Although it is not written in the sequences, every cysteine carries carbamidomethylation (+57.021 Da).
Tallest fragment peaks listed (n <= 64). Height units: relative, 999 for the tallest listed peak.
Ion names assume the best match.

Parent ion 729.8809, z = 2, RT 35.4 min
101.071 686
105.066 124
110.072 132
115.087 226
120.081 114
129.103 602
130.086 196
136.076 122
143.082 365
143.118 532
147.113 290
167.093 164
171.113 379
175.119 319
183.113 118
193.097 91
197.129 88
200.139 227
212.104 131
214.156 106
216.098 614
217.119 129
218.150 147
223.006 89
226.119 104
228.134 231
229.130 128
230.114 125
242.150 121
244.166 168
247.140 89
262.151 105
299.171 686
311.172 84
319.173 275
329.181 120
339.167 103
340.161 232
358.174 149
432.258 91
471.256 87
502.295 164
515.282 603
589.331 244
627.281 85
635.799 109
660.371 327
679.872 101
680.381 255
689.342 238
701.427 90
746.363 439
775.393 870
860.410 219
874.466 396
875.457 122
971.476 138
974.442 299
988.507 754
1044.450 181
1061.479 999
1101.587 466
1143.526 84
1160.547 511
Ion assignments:
101.071: imm. Q
115.087: a2
129.103: y1-18
130.086: y1-17
143.082: b2
147.113: y1
200.139: y2-18
212.104: b3-18
216.098: internal-ASG
218.150: y2
230.114: b3
299.171: internal-NLA
311.172: internal-SQL-18
329.181: internal-SQL
340.161: b4-18
358.174: b4
471.256: b5
502.295: y5
589.331: y6
660.371: y7
775.393: y8
874.466: y9
971.476: y10-17
988.507: y10
1101.587: y11
Top hit: AASQLNVDASGNLAK
Assignment confidence: 99%
Not ruled out: none found
Chemical formula: C60H103N19O23
Precursor mass error: -0.1 ppm
Cleavages seen: 11 of 14
Precursor neutral mass: 1457.747 Da
Stretches of unproven order: G11-L13

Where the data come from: The sample analysed here came from Homo sapiens. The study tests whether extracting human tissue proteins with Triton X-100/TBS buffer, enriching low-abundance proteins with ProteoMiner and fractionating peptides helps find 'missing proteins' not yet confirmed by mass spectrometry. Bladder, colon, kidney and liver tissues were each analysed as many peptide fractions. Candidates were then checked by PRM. The sample: material: liver tissue; method: LC-MS/MS, Q Exactive HF. Spectra were acquired by HCD fragmentation.